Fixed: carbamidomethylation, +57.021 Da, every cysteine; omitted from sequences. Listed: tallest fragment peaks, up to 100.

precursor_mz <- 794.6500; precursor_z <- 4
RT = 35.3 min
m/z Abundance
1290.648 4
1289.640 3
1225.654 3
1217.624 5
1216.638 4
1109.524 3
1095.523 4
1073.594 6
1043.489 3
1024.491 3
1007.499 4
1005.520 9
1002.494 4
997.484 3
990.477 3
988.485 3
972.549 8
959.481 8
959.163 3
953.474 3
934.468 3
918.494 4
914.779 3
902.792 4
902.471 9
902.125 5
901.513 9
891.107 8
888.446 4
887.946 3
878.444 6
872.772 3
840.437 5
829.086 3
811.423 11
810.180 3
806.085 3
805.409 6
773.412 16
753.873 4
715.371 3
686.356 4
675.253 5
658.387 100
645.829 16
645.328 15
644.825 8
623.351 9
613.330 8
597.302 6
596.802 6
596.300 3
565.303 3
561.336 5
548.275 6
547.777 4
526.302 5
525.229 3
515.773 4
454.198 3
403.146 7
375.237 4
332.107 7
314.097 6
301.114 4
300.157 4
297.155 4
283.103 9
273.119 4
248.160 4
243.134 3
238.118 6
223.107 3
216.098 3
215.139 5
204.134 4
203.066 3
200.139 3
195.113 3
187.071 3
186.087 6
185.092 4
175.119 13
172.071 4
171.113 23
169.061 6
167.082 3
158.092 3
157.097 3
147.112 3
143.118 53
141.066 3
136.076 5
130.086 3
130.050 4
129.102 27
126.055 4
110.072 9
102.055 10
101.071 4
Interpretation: GLEGNAN[Deamidated]SPAHLRGPEQTSGQTAKDPSVSIR
Confidence: 35%
Other candidates: GLEGN[Deamidated]ANSPAHLRGPEQTSGQTAKDPSVSIR (25%); GLEGNANSPAHLRGPEQ[Deamidated]TSGQTAKDPSVSIR (10%); GLEGNANSPAHLRGPEQTSGQTAKDPSVSIR at M+1 (10%)
Marked peaks (first sequence): 658.39 is y6 | 143.12 is a2 | 171.11 is b2 | 773.41 is y7 | 175.12 is y1 | 811.42 is y23^3+ | 102.06 is immonium E | 901.51 is y8 | 283.10 is int EGN-18 | 110.07 is immonium H | 972.55 is y9 | 959.48 is y28^3+ | 169.06 is int EG-18 | 1073.59 is y10 | 186.09 is int NA | 215.14 is int LE-28 | 840.44 is y24^3+ | 561.34 is y5 | 185.09 is int SP | 172.07 is int GN | 273.12 is int SGQ | 1216.64 is y23^2+ | 101.07 is immonium Q | 1002.49 is y29^3+ | 300.16 is b3 | 375.24 is y3 | 301.11 is int EGN | 454.20 is b5-17 | 158.09 is y1-17 | 167.08 is int SP-18 | 715.37 is y14-17^2+ | 187.07 is int EG | 203.07 is int N[Deamidated]S | 243.13 is int LE | 1043.49 is b21-17^2+ | 157.10 is int SP-28 | 200.14 is int AK

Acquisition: The material is from Homo sapiens. Sample details: material: peripheral blood mononuclear cells; treatment: inflammatory stimulation plus dexamethasone; extract: nuclear proteins; method: Q Exactive LC-MS/MS. The peptides come from proteins digested with trypsin. Fragmentation method: HCD.